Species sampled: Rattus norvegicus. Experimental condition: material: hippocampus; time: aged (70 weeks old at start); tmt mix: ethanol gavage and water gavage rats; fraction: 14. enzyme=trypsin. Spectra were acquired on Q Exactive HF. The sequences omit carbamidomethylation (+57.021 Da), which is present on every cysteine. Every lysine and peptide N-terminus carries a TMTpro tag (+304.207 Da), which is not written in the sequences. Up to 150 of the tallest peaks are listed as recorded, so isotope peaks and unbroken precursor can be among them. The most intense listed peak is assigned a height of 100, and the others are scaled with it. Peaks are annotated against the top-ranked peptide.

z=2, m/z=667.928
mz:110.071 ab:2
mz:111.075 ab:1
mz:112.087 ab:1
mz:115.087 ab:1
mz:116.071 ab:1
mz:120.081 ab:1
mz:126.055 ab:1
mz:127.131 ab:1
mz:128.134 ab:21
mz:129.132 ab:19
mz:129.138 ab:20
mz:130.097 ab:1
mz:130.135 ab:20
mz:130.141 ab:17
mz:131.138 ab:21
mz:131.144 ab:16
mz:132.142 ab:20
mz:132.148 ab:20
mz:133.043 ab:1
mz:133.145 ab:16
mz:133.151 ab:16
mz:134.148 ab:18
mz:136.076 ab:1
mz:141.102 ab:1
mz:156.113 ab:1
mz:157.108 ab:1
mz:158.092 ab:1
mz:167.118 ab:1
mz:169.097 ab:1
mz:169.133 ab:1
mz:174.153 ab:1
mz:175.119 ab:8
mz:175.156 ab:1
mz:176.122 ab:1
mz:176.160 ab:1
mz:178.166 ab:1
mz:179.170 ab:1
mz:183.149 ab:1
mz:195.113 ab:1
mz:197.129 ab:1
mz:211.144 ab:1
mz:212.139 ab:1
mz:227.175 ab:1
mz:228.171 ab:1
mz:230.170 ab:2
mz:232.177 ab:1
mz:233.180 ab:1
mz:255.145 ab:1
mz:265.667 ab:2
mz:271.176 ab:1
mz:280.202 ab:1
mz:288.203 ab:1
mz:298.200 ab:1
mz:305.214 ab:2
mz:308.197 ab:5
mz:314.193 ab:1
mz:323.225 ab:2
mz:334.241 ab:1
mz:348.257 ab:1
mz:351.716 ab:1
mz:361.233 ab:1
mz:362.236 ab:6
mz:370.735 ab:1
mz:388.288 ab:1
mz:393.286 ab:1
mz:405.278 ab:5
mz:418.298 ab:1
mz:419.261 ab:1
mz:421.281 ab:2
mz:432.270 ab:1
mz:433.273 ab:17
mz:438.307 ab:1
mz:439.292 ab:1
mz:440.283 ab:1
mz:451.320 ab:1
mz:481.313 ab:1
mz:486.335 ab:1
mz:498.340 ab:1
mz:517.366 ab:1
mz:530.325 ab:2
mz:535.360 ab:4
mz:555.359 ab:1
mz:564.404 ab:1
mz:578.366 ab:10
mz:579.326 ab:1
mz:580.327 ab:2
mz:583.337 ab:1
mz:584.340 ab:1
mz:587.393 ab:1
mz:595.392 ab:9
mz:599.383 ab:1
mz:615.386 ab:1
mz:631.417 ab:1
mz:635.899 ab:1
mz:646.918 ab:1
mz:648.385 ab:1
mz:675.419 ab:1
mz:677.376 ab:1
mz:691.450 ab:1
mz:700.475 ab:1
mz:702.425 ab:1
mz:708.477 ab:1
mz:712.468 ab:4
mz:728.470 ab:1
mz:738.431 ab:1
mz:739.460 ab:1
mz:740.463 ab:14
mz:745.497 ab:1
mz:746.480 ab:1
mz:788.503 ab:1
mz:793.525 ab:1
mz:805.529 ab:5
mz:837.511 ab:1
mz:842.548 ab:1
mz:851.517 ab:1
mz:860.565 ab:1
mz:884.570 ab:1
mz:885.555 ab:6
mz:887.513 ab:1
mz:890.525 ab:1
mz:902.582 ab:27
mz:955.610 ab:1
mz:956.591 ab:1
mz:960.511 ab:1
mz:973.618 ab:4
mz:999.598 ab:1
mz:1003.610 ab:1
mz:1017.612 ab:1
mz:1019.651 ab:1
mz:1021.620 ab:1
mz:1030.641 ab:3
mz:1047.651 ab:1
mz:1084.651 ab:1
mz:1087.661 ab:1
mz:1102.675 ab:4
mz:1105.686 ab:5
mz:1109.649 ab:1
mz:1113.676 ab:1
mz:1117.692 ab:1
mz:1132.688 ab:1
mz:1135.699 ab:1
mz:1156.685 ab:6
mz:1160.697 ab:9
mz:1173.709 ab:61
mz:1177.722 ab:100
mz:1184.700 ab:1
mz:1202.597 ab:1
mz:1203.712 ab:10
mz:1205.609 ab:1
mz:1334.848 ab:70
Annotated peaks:
| m/z | ion |
|---|---|
| 175.12 | y1+ +R |
| 288.20 | y2+ +L |
| 498.34 | y4+ +PI |
| 595.39 | y5+ +P |
| 298.20 | y5++ |
| 708.48 | y6+ +L |
| 805.53 | y7+ +P |
| 902.58 | y8+ +P |
| 973.62 | y9+ +A |
| 362.24 | b1+ +G |
| 433.27 | b2+ +A |
| 530.33 | b3+ +P |
| 740.46 | b5+ +PL |
| 837.51 | b6+ +P |
| 1047.65 | b8+ +PI |
| 157.11 | y1-H2O+ |
| 158.09 | y1-NH3+ |
| 271.18 | y2-NH3+ |
| 481.31 | y4-NH3+ |
| 578.37 | y5-NH3+ |
| 691.45 | y6-NH3+ |
| 788.50 | y7-NH3+ |
| 885.56 | y8-NH3+ |
| 956.59 | y9-NH3+ |
| 334.24 | a1+ |
| 405.28 | a2+ |
| 712.47 | a5+ |
| 1019.65 | a8+ |
| 1334.85 | prec+ |
| 308.20 | internal PPL |
| 421.28 | internal LPPI |
| 615.39 | internal PPLPPI |
| 631.42 | internal PLPPIL |
| 112.09 | imm(R-NH3) |
| 305.21 | cleaved tag |
| 127.13 | tag reporter |
| 128.13 | tag reporter |
| 129.13 | tag reporter |
| 129.14 | tag reporter |
| 130.14 | tag reporter |
| 130.14 | tag reporter |
| 131.14 | tag reporter |
| 131.14 | tag reporter |
| 132.14 | tag reporter |
| 132.15 | tag reporter |
| 133.15 | tag reporter |
| 133.15 | tag reporter |
| 134.15 | tag reporter |
| 176.12 | y1+ iso1 |
Potential peptides:
* GAPPLPPILR - almost certain, 99%
Modified residues: only the fixed ones | Theoretical neutral mass: 1333.8406 Da | Share of listed intensity explained: 63% | Cleavages seen: 8 of 9 | Source protein: WAS/WASL interacting protein family, member 2 (Wipf2, D3ZUD3) | Residues: 431-440 | Species: Rattus norvegicus | Neutral mass: 1333.841 Da | Stretches of unproven order: P7-I8